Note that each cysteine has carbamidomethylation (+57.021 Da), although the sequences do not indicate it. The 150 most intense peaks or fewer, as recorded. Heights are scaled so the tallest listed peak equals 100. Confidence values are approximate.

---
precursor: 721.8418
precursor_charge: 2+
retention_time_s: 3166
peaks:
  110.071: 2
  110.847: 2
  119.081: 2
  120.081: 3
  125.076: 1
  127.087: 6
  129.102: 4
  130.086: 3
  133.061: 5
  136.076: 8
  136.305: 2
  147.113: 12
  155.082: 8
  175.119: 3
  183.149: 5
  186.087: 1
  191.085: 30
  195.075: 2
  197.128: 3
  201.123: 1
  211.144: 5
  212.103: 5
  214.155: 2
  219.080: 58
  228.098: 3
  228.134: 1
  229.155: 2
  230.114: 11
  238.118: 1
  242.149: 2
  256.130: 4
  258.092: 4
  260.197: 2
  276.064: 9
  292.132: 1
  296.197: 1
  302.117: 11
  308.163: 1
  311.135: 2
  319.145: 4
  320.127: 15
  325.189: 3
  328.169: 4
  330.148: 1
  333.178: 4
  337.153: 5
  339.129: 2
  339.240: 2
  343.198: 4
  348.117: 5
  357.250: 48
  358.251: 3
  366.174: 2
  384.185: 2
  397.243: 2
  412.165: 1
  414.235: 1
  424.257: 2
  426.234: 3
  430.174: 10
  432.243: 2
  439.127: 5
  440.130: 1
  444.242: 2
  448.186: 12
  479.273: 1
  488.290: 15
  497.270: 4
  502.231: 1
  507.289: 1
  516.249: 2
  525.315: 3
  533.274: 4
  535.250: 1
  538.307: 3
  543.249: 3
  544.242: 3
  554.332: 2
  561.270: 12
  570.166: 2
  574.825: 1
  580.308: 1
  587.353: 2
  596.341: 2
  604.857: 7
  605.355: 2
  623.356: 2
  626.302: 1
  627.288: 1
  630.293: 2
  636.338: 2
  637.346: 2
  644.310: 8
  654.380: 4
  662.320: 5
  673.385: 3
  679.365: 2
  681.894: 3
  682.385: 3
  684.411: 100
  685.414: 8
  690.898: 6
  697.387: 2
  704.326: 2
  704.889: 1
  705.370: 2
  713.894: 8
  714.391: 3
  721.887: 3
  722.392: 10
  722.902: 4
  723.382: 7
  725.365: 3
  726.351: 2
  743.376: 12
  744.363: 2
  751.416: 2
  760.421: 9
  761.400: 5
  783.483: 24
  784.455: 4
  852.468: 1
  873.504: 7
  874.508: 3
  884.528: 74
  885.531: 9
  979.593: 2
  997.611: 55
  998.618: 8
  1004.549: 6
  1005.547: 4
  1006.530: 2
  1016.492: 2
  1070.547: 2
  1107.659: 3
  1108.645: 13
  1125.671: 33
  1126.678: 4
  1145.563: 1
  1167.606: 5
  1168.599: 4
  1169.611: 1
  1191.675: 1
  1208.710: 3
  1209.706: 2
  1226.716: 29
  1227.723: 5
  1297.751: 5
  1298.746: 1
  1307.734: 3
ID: DCYMLSQLVGEK
ID confidence: good, 90%
Molecular formula: C61H99N15O21S2; Theoretical neutral mass: 1441.6581 Da; Bonds covered: 8 of 11; Order not shown by the fragments: D1-C2, Q7-L8, G10-E11
Annotated peaks: y1 +K at 147.11, y3 +GE at 333.18, y4 +V at 432.24, y6 +QL at 673.39, y7 +S at 760.42, y8 +L at 873.50, y9 +M at 1004.55, y10 +Y at 1167.61, b2 +DC at 276.06, b3 +Y at 439.13, b4 +M at 570.17, y1-H2O at 129.10, y1-NH3 at 130.09, y4-H2O at 414.24, immonium Y at 136.08, b3 isotope at 440.13, y8 isotope at 874.51, y9 isotope at 1005.55

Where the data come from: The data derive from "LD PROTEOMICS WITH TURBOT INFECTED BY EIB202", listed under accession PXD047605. The biological source of the sample is Scophthalmus maximus. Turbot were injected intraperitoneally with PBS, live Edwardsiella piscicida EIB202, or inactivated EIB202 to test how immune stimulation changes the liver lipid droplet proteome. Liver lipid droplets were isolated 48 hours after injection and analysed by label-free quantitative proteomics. Protease used: trypsin. Fragmentation was carried out by HCD, with Q Exactive HF as the instrument.